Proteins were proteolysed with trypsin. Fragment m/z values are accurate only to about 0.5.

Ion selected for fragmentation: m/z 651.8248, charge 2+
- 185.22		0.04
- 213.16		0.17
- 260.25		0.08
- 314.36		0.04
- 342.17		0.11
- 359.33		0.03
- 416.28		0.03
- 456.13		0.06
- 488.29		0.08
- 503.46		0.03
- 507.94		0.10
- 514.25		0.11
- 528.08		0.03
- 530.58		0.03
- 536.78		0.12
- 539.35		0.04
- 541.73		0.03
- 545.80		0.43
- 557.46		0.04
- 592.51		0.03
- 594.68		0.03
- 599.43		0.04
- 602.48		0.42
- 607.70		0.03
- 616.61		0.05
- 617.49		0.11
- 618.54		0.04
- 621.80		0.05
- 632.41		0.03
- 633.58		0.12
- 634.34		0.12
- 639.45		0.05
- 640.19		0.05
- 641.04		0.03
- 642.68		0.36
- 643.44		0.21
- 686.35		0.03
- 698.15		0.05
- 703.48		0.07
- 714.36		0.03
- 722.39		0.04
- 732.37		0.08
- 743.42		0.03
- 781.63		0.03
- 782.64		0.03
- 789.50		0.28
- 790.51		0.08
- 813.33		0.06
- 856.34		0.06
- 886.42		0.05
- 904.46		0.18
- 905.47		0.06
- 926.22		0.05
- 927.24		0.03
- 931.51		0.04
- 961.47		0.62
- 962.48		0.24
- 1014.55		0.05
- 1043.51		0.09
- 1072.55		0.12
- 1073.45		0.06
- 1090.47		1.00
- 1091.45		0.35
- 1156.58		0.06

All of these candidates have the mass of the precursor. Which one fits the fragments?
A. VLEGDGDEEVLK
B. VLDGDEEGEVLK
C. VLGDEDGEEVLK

Which one? A, VLEGDGDEEVLK. The number of matched b and y ions is 17 for A, 9 for B and 13 for C.

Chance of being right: 99%
Interpreted peaks: a_2 at 185.22, b_2 at 213.16, y_2 at 260.25, a_3 at 314.36, b_3 at 342.17, y_3 at 359.33, y_4 at 488.29, b_5 at 514.25, y_10-H2O^2 at 536.78, y_10^2 at 545.80, y_5-H2O at 599.43, y_11^2 at 602.48, y_5 at 617.49, y_5 iso1 at 618.54, p-H2O^2 at 642.68, b_7 at 686.35, y_6-H2O at 714.36, y_6 at 732.37, y_7 at 789.50, y_7 iso1 at 790.51, y_8-H2O at 886.42, y_8 at 904.46, y_8 iso1 at 905.47, y_9 at 961.47, y_9 iso1 at 962.48, b_10 at 1043.51, y_10-H2O at 1072.55, y_10 at 1090.47, y_10 iso1 at 1091.45, b_11 at 1156.58